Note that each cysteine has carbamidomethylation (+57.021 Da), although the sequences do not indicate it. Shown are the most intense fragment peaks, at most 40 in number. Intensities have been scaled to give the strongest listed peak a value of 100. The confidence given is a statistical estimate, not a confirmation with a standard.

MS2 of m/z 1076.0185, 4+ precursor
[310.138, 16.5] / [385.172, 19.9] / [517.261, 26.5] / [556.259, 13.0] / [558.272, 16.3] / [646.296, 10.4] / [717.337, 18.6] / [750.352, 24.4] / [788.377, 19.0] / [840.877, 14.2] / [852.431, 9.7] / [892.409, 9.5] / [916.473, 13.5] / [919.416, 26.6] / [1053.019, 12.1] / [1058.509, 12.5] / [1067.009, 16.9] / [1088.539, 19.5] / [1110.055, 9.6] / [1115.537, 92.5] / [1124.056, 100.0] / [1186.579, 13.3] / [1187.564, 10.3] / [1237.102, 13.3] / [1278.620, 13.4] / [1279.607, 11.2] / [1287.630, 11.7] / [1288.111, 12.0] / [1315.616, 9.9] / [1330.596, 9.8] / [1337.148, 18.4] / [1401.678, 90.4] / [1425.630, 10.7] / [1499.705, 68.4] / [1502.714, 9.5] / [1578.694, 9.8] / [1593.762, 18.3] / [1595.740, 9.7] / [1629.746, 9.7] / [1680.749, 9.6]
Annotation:
y5: 517.26
y6 +E: 646.30
y7 +A: 717.34
y8 +A: 788.38
y9 +M: 919.42
y11 +PV: 1115.54
y11 2+: 558.27
y12 +A: 1186.58
y13 +E: 1315.62
y15 +PS: 1499.71
y15 2+: 750.35
b14 2+: 852.43
b15 2+ +Q: 916.47
b18 2+ +GSE: 1053.02
b19 2+ +A: 1088.54
b20 2+ +A: 1124.06
b22 2+ +PE: 1237.10
b23 2+ +T: 1287.63
b24 2+ +V: 1337.15
b25 2+ +E: 1401.68
b29 2+: 1593.76
b23-H2O 2+: 1278.62
int(PSEA): 385.17
int(PETVE): 556.26
Putative IDs:
- RDLESLRDYVQSQLQGSEAAPETVEPSEAPVMAAEPTGDK (good)
Modified residues: none | Monoisotopic mass: 4300.0441 Da | Share of listed intensity explained: 79% | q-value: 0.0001 | Protein match: Thioredoxin domain-containing protein 5 (Txndc5, Q91W90) | Residues: 267-306 | Order not shown by the fragments: R1-L14, G16-E18, P21-E22, P26-S27, P30-V31, P36-K40

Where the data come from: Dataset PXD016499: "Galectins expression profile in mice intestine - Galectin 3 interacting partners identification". Taxonomy: Mus musculus. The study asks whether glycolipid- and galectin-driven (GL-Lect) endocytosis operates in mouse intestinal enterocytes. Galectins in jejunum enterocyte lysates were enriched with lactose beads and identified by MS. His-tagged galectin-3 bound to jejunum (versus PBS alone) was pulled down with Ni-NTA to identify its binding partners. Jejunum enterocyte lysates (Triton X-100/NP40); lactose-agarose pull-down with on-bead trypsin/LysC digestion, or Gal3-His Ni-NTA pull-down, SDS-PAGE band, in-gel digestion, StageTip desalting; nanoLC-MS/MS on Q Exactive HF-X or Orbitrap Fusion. The sample: strain: C57BL/6; material: jejunum enterocytes. Cleaved with trypsin. The method of fragmentation was HCD.